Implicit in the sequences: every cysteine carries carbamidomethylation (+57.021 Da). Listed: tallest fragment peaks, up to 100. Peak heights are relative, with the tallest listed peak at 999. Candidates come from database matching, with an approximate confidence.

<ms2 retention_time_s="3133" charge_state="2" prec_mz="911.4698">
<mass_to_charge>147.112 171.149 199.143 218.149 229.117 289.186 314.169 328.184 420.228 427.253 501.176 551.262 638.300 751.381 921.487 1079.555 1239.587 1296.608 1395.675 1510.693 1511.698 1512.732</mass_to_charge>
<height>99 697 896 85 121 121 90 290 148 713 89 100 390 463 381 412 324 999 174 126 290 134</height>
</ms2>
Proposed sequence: VVLDVGCGTGILSMMAAK
Posterior probability: 99%
Other candidates: none in contention
Modified residues: only the fixed ones
Bonds covered: 14 of 17
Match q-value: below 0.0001
Order not shown by the fragments: G8-T9, G10-I11
Fragment matches:
m/z 1296.608: y13
m/z 199.143: b2
m/z 427.253: b4
m/z 171.149: a2
m/z 751.381: y7
m/z 1079.555: y11
m/z 638.300: y6
m/z 921.487: y9
m/z 1239.587: y12
m/z 328.184: VLD internal
m/z 1395.675: y14
m/z 420.228: y4
m/z 1510.693: y15
m/z 229.117: LD internal
m/z 289.186: y3
m/z 551.262: y5
m/z 147.112: y1
m/z 218.149: y2

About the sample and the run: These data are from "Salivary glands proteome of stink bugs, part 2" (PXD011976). In terms of species, the sample is from Nezara viridula. Sample details: material: salivary glands; sex and stage: mature female; extract: soluble protein extract, trypsin digest. The digestion used trypsin. Run on Q Exactive Plus.